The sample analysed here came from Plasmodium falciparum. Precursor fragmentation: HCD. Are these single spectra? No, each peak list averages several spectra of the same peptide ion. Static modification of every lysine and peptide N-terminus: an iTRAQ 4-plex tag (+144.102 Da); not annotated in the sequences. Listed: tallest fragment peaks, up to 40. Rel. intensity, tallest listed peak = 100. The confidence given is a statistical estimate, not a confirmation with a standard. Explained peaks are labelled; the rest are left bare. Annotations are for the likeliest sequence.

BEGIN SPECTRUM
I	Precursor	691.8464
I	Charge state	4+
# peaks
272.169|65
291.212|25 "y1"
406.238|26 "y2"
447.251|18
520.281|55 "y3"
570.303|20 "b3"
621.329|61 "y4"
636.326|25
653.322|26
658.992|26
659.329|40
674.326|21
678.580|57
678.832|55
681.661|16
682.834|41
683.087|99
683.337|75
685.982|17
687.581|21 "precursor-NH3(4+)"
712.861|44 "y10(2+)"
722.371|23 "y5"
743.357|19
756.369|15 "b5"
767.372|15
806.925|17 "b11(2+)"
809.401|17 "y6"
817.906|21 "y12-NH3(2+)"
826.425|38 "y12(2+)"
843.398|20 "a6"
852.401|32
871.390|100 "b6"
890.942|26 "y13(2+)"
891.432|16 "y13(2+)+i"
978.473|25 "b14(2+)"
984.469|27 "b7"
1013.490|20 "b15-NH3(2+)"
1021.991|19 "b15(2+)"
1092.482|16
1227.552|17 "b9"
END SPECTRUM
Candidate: YVYGEDLENIKNDNSTTNDK
Posterior probability: 99%
Matched intensity: 50% | Bond coverage: 14 of 19